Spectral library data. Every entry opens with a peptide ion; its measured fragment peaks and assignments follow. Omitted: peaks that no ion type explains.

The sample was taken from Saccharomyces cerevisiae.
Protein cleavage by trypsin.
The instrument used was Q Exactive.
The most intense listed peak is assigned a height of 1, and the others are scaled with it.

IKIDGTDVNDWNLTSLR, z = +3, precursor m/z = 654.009
(159.09 0.751) "immonium W"
(175.12 0.308) "y1"
(201.12 0.097) "int(SL)"
(230.08 0.102) "int(ND)"
(242.19 0.193) "b2"
(288.20 0.116) "y2"
(358.21 0.108) "y3-NH3"
(375.23 0.235) "y3"
(476.28 0.966) "y4"
(589.37 0.679) "y5"
(686.39 0.197) "y6-NH3"
(703.41 1.000) "y6"
(743.40 0.288) "b7"
(842.46 0.136) "b8"
(872.45 0.138) "y7-NH3"
(889.49 0.248) "y7"
(1004.51 0.199) "y8"
(1071.53 0.490) "b10"
(1118.55 0.120) "y9"
Certainty: 99%

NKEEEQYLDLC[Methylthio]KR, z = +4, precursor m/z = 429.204
(136.08 1.000) "immonium Y"
(175.12 0.432) "y1"
(303.21 0.480) "y2"
(340.66 0.239) "y5^2"
(397.20 0.183) "y6^2"
(452.21 0.288) "y3"
(565.29 0.322) "y4"
(680.32 0.738) "y5"
(793.40 0.195) "y6"
Certainty: 99%

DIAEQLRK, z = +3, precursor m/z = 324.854
(84.04 0.136) "immonium E-H2O"
(84.08 0.356) "immonium K-NH3"
(86.10 0.786) "immonium L/I"
(88.04 0.120) "a1"
(101.07 0.108) "immonium Q"
(102.06 0.146) "immonium E"
(129.10 0.251) "y1-H2O"
(130.09 0.132) "y1-NH3"
(147.11 0.183) "y1"
(173.09 0.337) "int(AE-CO)"
(201.09 0.134) "int(AE)"
(201.12 1.000) "a2"
(264.17 0.066) "y4-NH3^2"
(303.21 0.054) "y2"
(328.20 0.162) "y5-H2O^2"
(337.20 0.062) "y5^2"
(372.72 0.320) "y6^2"
(544.36 0.370) "y4"
(673.40 0.076) "y5"
Certainty: 99%